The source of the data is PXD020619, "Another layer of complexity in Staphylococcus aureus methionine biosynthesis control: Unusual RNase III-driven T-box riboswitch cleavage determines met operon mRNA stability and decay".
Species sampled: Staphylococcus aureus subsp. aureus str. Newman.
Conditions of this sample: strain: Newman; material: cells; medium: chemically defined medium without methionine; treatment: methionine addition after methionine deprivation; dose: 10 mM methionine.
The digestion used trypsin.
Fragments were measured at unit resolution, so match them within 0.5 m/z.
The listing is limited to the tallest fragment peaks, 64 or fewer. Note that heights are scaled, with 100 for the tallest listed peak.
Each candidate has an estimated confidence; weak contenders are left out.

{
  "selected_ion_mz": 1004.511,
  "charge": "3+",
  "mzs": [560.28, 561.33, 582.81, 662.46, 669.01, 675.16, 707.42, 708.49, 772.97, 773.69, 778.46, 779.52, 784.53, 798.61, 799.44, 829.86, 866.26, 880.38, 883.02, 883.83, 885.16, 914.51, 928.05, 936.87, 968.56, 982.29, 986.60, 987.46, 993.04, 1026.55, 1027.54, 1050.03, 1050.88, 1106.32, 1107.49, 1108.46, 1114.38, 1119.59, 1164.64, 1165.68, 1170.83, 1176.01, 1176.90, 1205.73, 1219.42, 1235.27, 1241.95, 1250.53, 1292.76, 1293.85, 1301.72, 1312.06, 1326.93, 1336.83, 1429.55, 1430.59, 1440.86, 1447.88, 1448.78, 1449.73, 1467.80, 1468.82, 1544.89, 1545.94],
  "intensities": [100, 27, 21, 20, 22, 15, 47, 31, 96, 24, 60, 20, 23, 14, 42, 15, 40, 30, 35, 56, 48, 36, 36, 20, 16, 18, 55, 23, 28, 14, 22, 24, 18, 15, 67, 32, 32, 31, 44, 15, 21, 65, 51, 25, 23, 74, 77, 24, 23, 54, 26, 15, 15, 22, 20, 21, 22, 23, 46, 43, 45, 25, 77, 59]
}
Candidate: MVEGLMHDLNITIPVAIHLDHGSSFEK[Label:13C(6)15N(2)] (confidence 99%)
Formula: C127[13C]6H211N33[15N]2O40S2; Calculated mass: 3010.5136 Da; Intensity explained: 45%; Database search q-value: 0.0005; Organism: Staphylococcus aureus; Observed mass: 3010.511 Da; Order not shown by the fragments: V2-E3, G4-L5, M6-L9, A16-I17, G22-E26
Peaks accounted for: 662.46 y6, 799.44 y7 +H, 914.51 y8 +D, 1027.54 y9 +L, 1164.64 y10 +H, 582.81 y10^2+, 675.16 y12^2+ +AI, 1447.88 y13 +V, 1544.89 y14 +P, 772.97 y14^2+, 829.86 y15^2+ +I, 880.38 y16^2+ +T, 936.87 y17^2+ +I, 1241.95 y22^2+, 1326.93 y24^2+ +GL, 885.16 y24^3+, 1440.86 y26^2+ +VE, 1026.55 b9, 1467.80 b13, 993.04 b18^2+, 1429.55 b26^2+, 784.53 y21^3+ or b21^3+, 1050.03 y19^2+ or b19^2+, 1107.49 b20^2+ or y20^2+, 1176.01 b21^2+ or y21^2+, 1165.68 y10 13C, 1468.82 b13 13C, 1545.94 y14 13C